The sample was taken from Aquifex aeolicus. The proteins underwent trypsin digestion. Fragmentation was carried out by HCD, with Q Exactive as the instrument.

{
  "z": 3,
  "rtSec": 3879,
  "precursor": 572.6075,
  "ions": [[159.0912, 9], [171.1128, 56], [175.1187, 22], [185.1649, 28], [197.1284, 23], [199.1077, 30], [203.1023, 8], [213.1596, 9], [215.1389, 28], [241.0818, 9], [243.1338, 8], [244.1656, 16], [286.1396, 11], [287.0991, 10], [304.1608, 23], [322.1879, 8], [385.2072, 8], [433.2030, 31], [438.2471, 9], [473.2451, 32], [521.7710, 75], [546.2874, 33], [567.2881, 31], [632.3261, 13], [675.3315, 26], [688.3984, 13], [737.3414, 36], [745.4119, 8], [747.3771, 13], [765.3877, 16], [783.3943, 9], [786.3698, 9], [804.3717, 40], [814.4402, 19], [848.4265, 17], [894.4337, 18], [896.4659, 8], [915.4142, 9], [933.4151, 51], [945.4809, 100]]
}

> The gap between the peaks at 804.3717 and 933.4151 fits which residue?
Observed 129.0434, residue mass 129.0426, matched to glutamate (E).

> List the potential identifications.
{"ELGREPTEEEIEER": 0.99}

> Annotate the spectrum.
internal-LG	171.1128
y1	175.1187
internal-PT	199.1077
a2	215.1389
b2	243.1338
y2	304.1608
y3	433.2030
b4-H2O	438.2471
y4	546.2874
b5-H2O	567.2881
y5	675.3315
y12++	737.3414
b7-H2O	765.3877
b7	783.3943
y6	804.3717
b8-H2O	894.4337
y7	933.4151

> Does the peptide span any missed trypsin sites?
The count is 1, after R4.